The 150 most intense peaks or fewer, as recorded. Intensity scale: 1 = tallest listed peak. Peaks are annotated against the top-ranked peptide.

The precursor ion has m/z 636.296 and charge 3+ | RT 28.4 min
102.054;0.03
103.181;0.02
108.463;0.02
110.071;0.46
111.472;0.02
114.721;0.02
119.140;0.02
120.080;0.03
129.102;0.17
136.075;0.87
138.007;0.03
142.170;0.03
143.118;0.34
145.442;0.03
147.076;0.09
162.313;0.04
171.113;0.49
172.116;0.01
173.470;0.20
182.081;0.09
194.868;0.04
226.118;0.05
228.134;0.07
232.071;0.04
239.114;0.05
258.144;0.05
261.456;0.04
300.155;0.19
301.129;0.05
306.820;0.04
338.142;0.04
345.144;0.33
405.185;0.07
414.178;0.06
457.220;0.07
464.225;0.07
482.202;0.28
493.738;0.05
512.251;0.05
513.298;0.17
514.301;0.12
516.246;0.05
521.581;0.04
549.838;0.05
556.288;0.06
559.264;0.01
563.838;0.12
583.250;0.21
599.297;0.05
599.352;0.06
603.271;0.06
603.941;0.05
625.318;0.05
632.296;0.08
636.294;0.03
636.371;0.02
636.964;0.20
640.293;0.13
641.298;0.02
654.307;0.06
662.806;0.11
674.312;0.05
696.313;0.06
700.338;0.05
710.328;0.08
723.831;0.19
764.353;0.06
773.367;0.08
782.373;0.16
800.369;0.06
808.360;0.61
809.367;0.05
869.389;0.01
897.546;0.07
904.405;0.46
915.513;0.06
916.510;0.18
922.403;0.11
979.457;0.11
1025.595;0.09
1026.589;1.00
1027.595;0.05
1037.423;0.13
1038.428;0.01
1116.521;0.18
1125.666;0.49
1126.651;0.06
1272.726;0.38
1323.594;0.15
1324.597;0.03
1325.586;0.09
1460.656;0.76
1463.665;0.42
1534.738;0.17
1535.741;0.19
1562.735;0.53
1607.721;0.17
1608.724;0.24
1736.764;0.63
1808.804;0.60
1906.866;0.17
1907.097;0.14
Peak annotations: 182.081 -> y1 +Y, 345.144 -> y2 +Y, 482.202 -> y3 +H, 583.250 -> y4 +T, 808.360 -> y6 +PQ, 922.403 -> y7 +N, 1037.423 -> y8 +D, 1323.594 -> y11 +GTK, 1460.656 -> y12 +H, 1607.721 -> y13 +F, 1736.764 -> y14 +E, 904.405 -> y15 2+ +A, 603.271 -> y15 3+, 171.113 -> b2 +VA, 300.155 -> b3 +E, 1562.735 -> b14, 654.307 -> b12-NH3 2+, 143.118 -> a2, 1534.738 -> a14, 636.294 -> precursor 3+, 1906.866 -> precursor, 226.118 -> internal PQ, 239.114 -> internal TH, 301.129 -> internal HY, 414.178 -> internal EFH, 464.225 -> internal PQTH, 102.054 -> imm(E), 110.071 -> imm(H), 120.080 -> imm(F), 136.075 -> imm(Y), 172.116 -> b2 13C, 809.367 -> y6 13C, 1038.428 -> y8 13C, 1324.597 -> y11 13C, 1535.741 -> a14 13C, 1608.724 -> y13 13C
Best hit: VAEFHGTKDNPQTHYY
Chance of being right: 99%
Also possible: -
Modified residues: none
Formula: C86H119N23O27
Monoisotopic mass: 1905.8646 Da
Explained intensity: 53%
Cleavages seen: 12 of 15
From protein: Serotransferrin (TF, Q29443)
Position in protein: 99-114
Taxon: Bos taurus

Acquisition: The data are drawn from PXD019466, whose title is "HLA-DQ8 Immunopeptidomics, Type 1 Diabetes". The biological source of the sample is Homo sapiens. Experimental condition: material: B lymphoblastoid cells (EBV-transformed), HLA-DQ8 immunopurified peptides; extract: anti-HLA-DQ immunoaffinity, acid elution. No digest: the peptides were measured without adding a protease. Mass spectrometer: Orbitrap Fusion.